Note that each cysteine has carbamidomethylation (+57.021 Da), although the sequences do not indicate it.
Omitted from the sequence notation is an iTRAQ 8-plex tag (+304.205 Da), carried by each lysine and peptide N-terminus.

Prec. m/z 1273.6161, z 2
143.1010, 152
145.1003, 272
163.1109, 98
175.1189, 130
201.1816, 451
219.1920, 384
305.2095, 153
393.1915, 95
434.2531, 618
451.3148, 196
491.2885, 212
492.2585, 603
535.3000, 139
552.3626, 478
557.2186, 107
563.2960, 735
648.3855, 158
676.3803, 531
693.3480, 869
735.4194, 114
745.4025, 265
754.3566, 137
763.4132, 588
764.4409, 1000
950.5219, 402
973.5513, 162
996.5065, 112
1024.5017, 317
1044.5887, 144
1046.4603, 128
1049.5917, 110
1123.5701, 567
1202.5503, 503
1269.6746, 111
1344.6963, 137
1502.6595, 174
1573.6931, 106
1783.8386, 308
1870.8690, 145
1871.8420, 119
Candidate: EELSPLAGQDGVYEFDVMSR, probability 99%
PTMs: only the fixed ones
Molecular formula: C104[13C]7H172N27[15N]O38S
Error: -5.4 ppm
Bonds covered: 12 of 19
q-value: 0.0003
Protein match: Dolichyl-diphosphooligosaccharide--protein glycosyltransferase subunit 2 (C7M84_014726, A0A3R7QH39)
Protein positions: 348-367
Measured neutral mass: 2545.218 Da
Fragment matches:
563.2960,b2
434.2531,b1
492.2585,y4
763.4132,b4
676.3803,b3
1202.5503,y10
1783.8386,y16
745.4025,b4-18
1502.6595,y13
973.5513,b6
648.3855,a3
1870.8690,y17
1044.5887,b7
535.3000,a2
1344.6963,b10
754.3566,y6
175.1189,y1
1046.4603,y8
735.4194,a4
1573.6931,y14
393.1915,y3

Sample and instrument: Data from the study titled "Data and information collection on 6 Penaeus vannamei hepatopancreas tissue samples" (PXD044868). The sample is from Penaeus vannamei. The sample: material: hepatopancreas; treatment: white spot syndrome virus infection; time: 12 h post infection. Proteins were cut into peptides with trypsin. Note that the instrument was Q Exactive HF.